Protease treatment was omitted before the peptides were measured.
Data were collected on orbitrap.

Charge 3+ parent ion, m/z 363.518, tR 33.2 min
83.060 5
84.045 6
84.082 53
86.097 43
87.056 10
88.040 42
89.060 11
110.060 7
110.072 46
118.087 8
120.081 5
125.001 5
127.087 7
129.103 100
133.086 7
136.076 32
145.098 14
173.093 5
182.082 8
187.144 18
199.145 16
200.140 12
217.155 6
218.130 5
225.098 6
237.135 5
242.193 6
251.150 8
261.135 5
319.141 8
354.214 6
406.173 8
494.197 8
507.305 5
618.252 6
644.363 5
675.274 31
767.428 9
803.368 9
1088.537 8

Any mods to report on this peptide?
No, none to report.

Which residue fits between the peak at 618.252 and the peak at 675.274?
The difference is 57.022, which corresponds to glycine (G), residue mass 57.021.

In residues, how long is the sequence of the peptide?
Residues: 10.

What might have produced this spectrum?
ATLKGPDSHY (prob. 99%)

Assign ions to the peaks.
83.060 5 ?
84.045 6 ?
84.082 53 imm. K-NH3
86.097 43 imm. L/I
87.056 10 ?
88.040 42 imm. D
89.060 11 ?
110.060 7 ?
110.072 46 imm. H
118.087 8 ?
120.081 5 ?
125.001 5 ?
127.087 7 ?
129.103 100 ?
133.086 7 ?
136.076 32 imm. Y
145.098 14 a2
173.093 5 b2
182.082 8 y1
187.144 18 ?
199.145 16 ?
200.140 12 ?
217.155 6 ?
218.130 5 ?
225.098 6 ?
237.135 5 ?
242.193 6 ?
251.150 8 ?
261.135 5 ?
319.141 8 y2
354.214 6 ?
406.173 8 y3
494.197 8 ?
507.305 5 ?
618.252 6 y5
644.363 5 ?
675.274 31 y6
767.428 9 ?
803.368 9 y7
1088.537 8 parent

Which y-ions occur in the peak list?
y1, y2, y3, y5, y6 and y7.

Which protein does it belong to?
BTB/POZ domain-containing protein 1 (BTBD1, Q9H0C5), residues 427 to 436; number of other genes with the same peptide: 1.

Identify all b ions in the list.
b2.

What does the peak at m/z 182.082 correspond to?
mz=182.082; ion=y1; description=the last residue (Y), charge 1+